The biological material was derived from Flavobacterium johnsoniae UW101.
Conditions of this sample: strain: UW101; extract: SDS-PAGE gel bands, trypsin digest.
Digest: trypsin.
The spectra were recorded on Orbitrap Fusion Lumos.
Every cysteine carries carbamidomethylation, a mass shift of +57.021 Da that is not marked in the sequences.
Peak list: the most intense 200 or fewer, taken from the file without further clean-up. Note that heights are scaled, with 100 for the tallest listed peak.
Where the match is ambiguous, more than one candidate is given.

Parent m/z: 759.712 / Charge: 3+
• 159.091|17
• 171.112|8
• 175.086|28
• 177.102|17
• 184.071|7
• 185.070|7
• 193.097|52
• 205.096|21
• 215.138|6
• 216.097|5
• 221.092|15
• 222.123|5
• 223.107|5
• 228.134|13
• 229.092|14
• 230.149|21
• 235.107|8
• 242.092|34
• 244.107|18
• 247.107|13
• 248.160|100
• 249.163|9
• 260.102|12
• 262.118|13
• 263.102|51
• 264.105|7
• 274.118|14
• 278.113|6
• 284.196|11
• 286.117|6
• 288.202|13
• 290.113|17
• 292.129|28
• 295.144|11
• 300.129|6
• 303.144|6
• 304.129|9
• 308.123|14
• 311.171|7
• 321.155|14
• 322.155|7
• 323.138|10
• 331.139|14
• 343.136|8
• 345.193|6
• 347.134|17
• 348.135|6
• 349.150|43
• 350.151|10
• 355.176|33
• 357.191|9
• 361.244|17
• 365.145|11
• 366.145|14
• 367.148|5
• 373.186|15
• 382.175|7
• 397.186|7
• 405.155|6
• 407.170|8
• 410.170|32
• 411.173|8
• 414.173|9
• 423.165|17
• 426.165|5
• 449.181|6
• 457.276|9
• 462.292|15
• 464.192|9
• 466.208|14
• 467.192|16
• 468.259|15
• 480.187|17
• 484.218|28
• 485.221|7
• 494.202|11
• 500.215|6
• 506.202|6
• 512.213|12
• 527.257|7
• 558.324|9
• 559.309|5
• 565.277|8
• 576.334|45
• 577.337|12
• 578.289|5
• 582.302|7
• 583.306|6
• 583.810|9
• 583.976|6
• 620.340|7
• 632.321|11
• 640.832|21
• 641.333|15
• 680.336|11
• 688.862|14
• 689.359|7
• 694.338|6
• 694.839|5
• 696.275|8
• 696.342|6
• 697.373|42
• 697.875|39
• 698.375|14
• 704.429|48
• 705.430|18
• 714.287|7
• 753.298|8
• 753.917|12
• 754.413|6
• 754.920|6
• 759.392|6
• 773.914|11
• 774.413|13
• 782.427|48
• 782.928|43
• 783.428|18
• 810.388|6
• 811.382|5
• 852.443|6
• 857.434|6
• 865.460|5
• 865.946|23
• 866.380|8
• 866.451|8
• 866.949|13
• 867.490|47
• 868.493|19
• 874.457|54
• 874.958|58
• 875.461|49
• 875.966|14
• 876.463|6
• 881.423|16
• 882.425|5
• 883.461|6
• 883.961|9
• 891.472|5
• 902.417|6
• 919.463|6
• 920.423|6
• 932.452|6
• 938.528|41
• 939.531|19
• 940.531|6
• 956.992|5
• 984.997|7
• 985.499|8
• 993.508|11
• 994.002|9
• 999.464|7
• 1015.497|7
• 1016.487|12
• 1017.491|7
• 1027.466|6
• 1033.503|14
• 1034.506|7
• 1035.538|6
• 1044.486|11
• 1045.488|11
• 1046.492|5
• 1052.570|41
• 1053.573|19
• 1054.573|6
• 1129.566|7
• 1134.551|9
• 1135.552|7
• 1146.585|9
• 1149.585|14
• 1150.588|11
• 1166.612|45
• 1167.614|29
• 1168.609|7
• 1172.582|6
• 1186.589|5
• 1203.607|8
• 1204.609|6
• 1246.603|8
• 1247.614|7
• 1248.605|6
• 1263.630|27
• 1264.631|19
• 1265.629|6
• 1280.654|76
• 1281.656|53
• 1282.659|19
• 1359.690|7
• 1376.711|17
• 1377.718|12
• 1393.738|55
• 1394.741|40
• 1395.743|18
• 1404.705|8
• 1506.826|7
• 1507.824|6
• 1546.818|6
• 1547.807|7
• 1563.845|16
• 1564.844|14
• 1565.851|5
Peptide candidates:
  SGFGYW(ox)GILNNNAYKNTITK - probable, 90%
Modifications: oxidation on W6 | Share of listed intensity explained: 70% | Cleavages seen: 16 of 19 | Protein's organism: Flavobacterium johnsoniae | Precursor neutral mass: 2276.114 Da | Residues whose order the peaks leave open: S1-F3, T19-K20
Annotated peaks: Imm-W 159.091, internal GI 171.112, internal GF-CO 177.102, internal GY-CO 193.097, internal GF 205.096, internal TI 215.138, internal NT 216.097, internal GY 221.092, internal LN 228.134, internal NN 229.092, y2-H2O 230.149, internal AY 235.107, y2 248.160, y2 iso1 249.163, internal W(ox)G 260.102, internal GFG 262.118, b3-H2O 274.118, internal GIL 284.196, b3 292.129, internal NNA 300.129, a4 321.155, a4 iso1 322.155, b4-H2O 331.139, internal NNN 343.136, b4 349.150, b4 iso1 350.151, y3 361.244, internal YW(ox) 366.145, internal YW(ox) iso1 367.148, internal W(ox)GI 373.186, internal NNNA 414.173, internal GYW(ox) 423.165, internal KNTI 457.276, y4 462.292, internal GYW(ox)G 480.187, a5 484.218, a5 iso1 485.221, b5-H2O 494.202, b5 512.213, y5-H2O 558.324, y5-NH3 559.309, y5 576.334, y5 iso1 577.337, y10^2+ 583.810, y11-NH3^2+ 632.321, y11^2+ 640.832, y11^2+ iso1 641.333, y12-NH3^2+ 688.862, y12-NH3^2+ iso1 689.359, b6-H2O 696.275, y12^2+ 697.373, y12^2+ iso1 697.875, y12^2+ iso2 698.375, y6 704.429, y6 iso1 705.430, b6 714.287, b7-H2O 753.298, y13^2+ 753.917, y13^2+ iso1 754.413, y13^2+ iso2 754.920, y14-NH3^2+ 773.914, y14-NH3^2+ iso1 774.413, y14^2+ 782.427, y14^2+ iso1 782.928, y14^2+ iso2 783.428, b8-H2O 866.380, y7 867.490, y7 iso1 868.493, y15-H2O^2+ 874.457, y15-H2O^2+ iso1 874.958, y15-H2O^2+ iso2 875.461, y15-H2O^2+ iso3 875.966, y15^2+ 883.461, y15^2+ iso1 883.961, y8 938.528, y8 iso1 939.531, y8 iso2 940.531, y17-NH3^2+ 984.997, y17-NH3^2+ iso1 985.499, y17^2+ 993.508, y17^2+ iso1 994.002, b18^2+ 1015.497, y9-NH3 1035.538, y9 1052.570, y9 iso1 1053.573, y9 iso2 1054.573, y10-NH3 1149.585, y10-NH3 iso1 1150.588, y10 1166.612, y10 iso1 1167.614, y10 iso2 1168.609, y11-NH3 1263.630, y11-NH3 iso1 1264.631, y11-NH3 iso2 1265.629, y11 1280.654, y11 iso1 1281.656, y11 iso2 1282.659, y12-NH3 1376.711, y12-NH3 iso1 1377.718, y12 1393.738, y12 iso1 1394.741, y12 iso2 1395.743, y13 1506.826, y13 iso1 1507.824, y14-NH3 1546.818, y14 1563.845, y14 iso1 1564.844, y14 iso2 1565.851